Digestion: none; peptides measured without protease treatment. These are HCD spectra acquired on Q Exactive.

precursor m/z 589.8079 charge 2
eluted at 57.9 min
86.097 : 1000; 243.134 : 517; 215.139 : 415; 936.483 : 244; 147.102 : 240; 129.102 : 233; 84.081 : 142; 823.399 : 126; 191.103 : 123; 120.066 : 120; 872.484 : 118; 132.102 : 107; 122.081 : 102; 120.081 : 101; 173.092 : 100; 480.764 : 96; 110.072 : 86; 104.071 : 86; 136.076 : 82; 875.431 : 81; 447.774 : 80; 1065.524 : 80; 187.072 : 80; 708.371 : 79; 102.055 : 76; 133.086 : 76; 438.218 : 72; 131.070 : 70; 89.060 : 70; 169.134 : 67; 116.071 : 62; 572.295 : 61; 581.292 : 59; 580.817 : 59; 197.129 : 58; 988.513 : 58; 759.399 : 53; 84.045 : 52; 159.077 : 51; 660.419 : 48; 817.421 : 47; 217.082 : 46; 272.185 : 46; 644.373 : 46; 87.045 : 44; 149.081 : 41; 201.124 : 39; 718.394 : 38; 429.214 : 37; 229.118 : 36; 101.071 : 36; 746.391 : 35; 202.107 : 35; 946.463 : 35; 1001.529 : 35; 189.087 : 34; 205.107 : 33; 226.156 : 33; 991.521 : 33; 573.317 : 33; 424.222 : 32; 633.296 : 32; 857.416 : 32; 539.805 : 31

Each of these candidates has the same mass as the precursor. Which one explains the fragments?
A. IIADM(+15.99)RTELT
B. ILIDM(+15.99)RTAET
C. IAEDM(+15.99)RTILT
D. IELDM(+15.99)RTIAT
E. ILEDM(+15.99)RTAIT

D
Matched ions (b and y): 4 for A, 2 for B, 3 for C, 10 for D and 7 for E.

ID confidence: 0.99
Fragment assignments: imm(E-H2O) 84.045 | imm(L/I) 86.097 | y1-H2O+ 102.055 | y1+ 120.066 | y2-H2O+ 173.092 | y2+ 191.103 | internal LD-CO 201.124 | a2+ 215.139 | internal LD 229.118 | b2+ 243.134 | b7-H2O++ 429.214 | b7++ 438.218 | p-NH3++ 581.292 | y6-CH4SO+ 644.373 | y6+ 708.371 | y7-CH4SO+ 759.399 | y7+ 823.399 | b7-H2O+ 857.416 | y8-CH4SO+ 872.484 | b7+ 875.431 | y8+ 936.483 | b8+ 988.513 | y9-CH4SO+ 1001.529 | y9+ 1065.524